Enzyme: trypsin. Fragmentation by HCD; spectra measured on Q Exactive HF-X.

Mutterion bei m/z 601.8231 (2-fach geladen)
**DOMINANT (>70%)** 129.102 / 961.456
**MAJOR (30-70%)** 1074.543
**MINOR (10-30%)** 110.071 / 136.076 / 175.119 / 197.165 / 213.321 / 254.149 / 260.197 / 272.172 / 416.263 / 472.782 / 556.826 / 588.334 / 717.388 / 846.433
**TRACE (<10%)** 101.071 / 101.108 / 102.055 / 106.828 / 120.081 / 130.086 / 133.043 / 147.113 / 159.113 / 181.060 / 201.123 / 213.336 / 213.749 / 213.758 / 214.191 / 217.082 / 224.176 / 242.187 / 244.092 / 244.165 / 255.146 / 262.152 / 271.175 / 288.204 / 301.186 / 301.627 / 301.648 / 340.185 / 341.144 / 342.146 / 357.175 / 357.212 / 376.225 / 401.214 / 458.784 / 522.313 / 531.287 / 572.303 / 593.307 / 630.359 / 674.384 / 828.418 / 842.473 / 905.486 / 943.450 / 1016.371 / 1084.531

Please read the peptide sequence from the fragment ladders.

Precursor m/z = 601.8231, charge = 2+, neutral mass = 1201.632 Da.

y series from the C-terminal end, starting value H2O + H+ (19.018):
y1 175.119: +156.101 = R
y2 288.204: +113.085 = L/I
y3 416.263: +128.059 = Q
y4 531.287: +115.024 = D
y5 630.359: +99.072 = V
y6 717.388: +87.029 = S
y7 846.433: +129.045 = E
y8 961.456: +115.023 = D
y9 1074.543: +113.087 = L/I
What remains between the final y ion and the whole peptide (MH+)? 128.10 = K

Series: b; read from: N-terminus; start: a proton (1.007):
b2 242.187: +241.180 = possibly K + L/I
b3 357.212: +115.025 = D

matched_peptide = KIDESVDQLR; calculated_mass = 1201.630 Da. The mass differences alone cannot distinguish L from I.

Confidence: almost certain
Matched peaks: 101.071 [immonium Q] | 101.108 [a1] | 102.055 [immonium E] | 175.119 [y1] | 214.191 [a2] | 224.176 [b2-H2O] | 242.187 [b2] | 271.175 [y2-NH3] | 288.204 [y2] | 340.185 [b3-NH3] | 357.175 [int DQL] | 357.212 [b3] | 416.263 [y3] | 531.287 [y4] | 593.307 [precursor-NH3 2+] | 630.359 [y5] | 717.388 [y6] | 828.418 [y7-H2O] | 846.433 [y7] | 943.450 [y8-H2O] | 961.456 [y8] | 1074.543 [y9]